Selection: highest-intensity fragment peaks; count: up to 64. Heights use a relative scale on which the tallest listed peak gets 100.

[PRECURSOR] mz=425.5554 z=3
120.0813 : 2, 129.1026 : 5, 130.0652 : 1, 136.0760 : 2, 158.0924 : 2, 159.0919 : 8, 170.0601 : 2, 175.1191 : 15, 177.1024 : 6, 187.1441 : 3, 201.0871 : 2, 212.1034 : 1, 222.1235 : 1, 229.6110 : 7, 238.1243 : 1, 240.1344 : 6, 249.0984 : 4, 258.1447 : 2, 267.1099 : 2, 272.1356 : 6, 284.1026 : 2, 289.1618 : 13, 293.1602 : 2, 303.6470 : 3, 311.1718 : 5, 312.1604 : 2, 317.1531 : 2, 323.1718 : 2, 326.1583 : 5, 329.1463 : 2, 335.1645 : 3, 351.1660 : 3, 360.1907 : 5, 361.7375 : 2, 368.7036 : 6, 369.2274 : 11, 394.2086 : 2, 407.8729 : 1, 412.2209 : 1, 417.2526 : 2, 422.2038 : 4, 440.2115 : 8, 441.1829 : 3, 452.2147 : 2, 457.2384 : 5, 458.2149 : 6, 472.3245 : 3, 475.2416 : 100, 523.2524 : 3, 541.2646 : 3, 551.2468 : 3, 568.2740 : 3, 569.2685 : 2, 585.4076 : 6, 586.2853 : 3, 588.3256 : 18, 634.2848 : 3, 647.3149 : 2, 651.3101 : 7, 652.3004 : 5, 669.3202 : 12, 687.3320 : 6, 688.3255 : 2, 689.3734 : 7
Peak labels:
* 175.1191 = y1
* 289.1618 = y2
* 475.2416 = y3
* 238.1243 = y3 2+
* 588.3256 = y4
* 689.3734 = y5
* 258.1447 = b2
* 586.2853 = b5
* 687.3320 = b6
* 158.0924 = y1-NH3
* 272.1356 = y2-NH3
* 458.2149 = y3-NH3
* 229.6110 = y3-NH3 2+
* 240.1344 = b2-H2O
* 311.1718 = b3-H2O
* 440.2115 = b4-H2O
* 568.2740 = b5-H2O
* 669.3202 = b6-H2O
* 335.1645 = b6-H2O 2+
* 201.0871 = internal-AE
* 329.1463 = internal-AEQ
* 457.2384 = internal-KAEQ
* 159.0919 = W immonium
Rank 1: EKAEQTIWNR - firm, 99%
Mods: none
Formula: C55H87N17O18
Mass error: +2.2 ppm
Cleavages seen: 6 of 9
From protein: Mitochondrial tRNA methylthiotransferase CDK5RAP1 (CDK5RAP1, Q96SZ6)
Protein positions: 149-158
Observed mass: 1273.644 Da
Order not shown by the fragments: E1-K2, A3-Q5

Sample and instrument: Source species: Homo sapiens. Enzymatic digestion was performed using trypsin. Fragmentation was carried out by HCD.